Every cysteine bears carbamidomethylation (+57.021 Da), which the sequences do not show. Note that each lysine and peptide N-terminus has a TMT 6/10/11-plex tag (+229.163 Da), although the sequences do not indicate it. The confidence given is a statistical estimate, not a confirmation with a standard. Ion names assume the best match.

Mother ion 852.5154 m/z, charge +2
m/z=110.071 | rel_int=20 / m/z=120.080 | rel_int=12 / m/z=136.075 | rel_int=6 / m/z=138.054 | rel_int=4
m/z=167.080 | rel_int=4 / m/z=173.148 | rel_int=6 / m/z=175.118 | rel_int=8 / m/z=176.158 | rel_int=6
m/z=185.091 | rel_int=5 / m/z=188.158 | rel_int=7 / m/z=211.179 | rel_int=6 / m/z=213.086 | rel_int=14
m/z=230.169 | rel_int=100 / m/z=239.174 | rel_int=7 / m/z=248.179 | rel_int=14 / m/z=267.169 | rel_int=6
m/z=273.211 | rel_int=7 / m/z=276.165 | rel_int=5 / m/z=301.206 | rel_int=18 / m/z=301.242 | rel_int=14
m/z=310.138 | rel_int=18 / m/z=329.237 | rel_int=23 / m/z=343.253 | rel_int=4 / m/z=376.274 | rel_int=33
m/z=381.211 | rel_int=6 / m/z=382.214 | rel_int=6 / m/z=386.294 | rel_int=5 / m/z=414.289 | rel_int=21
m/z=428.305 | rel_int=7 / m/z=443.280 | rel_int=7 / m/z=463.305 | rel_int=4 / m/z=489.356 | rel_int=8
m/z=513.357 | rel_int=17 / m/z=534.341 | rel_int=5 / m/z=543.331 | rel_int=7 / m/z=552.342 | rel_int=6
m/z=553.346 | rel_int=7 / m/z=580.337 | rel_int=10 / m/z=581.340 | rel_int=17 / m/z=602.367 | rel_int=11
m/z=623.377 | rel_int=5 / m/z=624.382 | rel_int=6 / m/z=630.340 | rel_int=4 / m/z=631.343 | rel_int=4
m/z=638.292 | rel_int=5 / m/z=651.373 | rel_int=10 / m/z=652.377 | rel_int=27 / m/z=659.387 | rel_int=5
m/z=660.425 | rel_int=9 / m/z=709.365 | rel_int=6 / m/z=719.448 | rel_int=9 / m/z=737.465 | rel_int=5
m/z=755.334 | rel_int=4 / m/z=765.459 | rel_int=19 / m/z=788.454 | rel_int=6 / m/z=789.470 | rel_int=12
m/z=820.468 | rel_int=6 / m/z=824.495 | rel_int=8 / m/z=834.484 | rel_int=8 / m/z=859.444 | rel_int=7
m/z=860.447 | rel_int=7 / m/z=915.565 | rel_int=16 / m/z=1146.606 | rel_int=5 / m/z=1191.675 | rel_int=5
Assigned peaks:
mz,ion
376.274,y1 +K
489.356,y2 +L
719.448,y4 +TE
915.565,y6 +PV
1191.675,y8 +FQ(deam)
301.206,b1 +A
414.289,b2 +L
513.357,b3 +V
660.425,b4 +F
789.470,b5 +Q(deam)
273.211,a1
386.294,a2
120.080,immonium F
230.169,cleaved tag
Interpretation: ALVFQ(deam)PVTELK
How sure: 0.99
Theoretical neutral mass: 1703.0275 Da
Error: -6.6 ppm
Matched intensity: 40%
Bonds covered: 8 of 10
Measured neutral mass: 1703.016 Da
Residues whose order the peaks leave open: P6-V7, T8-E9

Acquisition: Enzymatic digestion was performed using trypsin. Peptides were fragmented with HCD.